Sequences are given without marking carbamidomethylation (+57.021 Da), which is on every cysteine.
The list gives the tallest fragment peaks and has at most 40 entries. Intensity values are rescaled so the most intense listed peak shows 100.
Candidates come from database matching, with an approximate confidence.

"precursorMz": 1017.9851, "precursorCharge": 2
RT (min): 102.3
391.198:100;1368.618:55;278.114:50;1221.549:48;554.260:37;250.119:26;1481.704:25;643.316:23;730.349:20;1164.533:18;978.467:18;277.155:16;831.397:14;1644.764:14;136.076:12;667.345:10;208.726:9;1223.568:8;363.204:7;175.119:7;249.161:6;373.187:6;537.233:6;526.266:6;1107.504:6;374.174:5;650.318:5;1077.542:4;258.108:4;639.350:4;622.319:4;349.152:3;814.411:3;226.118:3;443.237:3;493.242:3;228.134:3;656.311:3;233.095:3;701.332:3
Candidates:
1) NYLYIFGGEFTSPNQER 99%
PTMs: none
Formula: C93H131N23O29
Monoisotopic mass: 2033.9483 Da
Bonds covered: 12 of 16
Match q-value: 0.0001
Residues whose order the peaks leave open: N1-Y2, P13-E16
Ions assigned: 136.076 (immonium Y) | 175.119 (y1) | 249.161 (internal YL-CO) | 250.119 (a2) | 258.108 (internal QE) | 277.155 (internal YL) | 278.114 (b2) | 363.204 (a3) | 373.187 (b3-H2O) | 374.174 (b3-NH3) | 391.198 (b3) | 526.266 (a4) | 537.233 (b4-NH3) | 554.260 (b4) | 639.350 (a5) | 643.316 (y5) | 650.318 (b5-NH3) | 667.345 (b5) | 730.349 (y6) | 814.411 (b6) | 831.397 (y7) | 978.467 (y8) | 1107.504 (y9) | 1164.533 (y10) | 1221.549 (y11) | 1368.618 (y12) | 1481.704 (y13) | 1644.764 (y14)

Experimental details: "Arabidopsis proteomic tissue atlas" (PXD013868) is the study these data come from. Sample source (organism): Arabidopsis thaliana. Conditions of this sample: strain: Columbia-0; genotype: wild type. The digest was prepared with trypsin. Spectra from Q Exactive HF, fragmentation method HCD.